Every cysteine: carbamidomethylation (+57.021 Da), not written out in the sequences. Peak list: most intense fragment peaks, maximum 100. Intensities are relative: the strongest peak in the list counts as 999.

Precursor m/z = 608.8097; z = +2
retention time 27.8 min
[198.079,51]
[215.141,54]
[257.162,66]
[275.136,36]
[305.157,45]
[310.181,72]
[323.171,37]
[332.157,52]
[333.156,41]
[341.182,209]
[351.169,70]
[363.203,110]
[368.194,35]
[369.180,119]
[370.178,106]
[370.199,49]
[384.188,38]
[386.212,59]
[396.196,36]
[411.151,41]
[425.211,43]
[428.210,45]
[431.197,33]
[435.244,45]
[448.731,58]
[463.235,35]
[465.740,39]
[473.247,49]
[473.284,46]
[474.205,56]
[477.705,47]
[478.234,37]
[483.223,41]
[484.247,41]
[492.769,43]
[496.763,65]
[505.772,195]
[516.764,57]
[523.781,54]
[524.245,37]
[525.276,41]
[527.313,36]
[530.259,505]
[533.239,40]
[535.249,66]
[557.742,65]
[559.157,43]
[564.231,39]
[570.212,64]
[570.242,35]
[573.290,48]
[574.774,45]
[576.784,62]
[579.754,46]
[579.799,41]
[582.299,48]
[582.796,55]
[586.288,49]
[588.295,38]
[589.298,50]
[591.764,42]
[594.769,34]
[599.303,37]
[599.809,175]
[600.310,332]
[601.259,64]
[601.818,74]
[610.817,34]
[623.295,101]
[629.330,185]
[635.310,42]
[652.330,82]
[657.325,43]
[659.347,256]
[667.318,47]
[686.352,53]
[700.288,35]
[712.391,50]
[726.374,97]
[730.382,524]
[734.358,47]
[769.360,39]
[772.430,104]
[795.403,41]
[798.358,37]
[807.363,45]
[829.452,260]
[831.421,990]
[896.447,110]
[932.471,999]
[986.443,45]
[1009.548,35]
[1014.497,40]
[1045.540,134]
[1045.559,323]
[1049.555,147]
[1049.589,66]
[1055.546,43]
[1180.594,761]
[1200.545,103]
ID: GNLTTTVGYYK
Match confidence: firm, 99%
Precursor error: -7.1 ppm
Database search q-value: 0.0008
Neutral mass: 1215.605 Da
Peptide ends: one end was not made by the enzyme
Stretches of unproven order: G1-N2, Y10-K11
Labelled peaks: 215.14 -> int LT; 257.16 -> a3; 310.18 -> y2; 368.19 -> b4-H2O; 369.18 -> b4-NH3; 473.25 -> y3; 483.22 -> int VGYY; 530.26 -> y4; 588.30 -> b6; 599.81 -> parent-H2O²⁺; 600.31 -> parent-NH3²⁺; 629.33 -> y5; 726.37 -> b8-H2O; 730.38 -> y6; 831.42 -> y7; 932.47 -> y8; 1045.56 -> y9

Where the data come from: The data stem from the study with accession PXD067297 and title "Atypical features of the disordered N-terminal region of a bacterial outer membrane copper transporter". Sample organism: Caulobacter vibrioides NA1000. Periplasmic/OM extraction with Zwittergent, FASP digestion with trypsin or trypsin/Glu-C, nanoElute C18 column, timsTOF Pro PASEF, Mascot search. The sample: strain: NA1000; medium: PYE. Proteolytic enzyme: trypsin. The spectra were recorded on timsTOF Pro.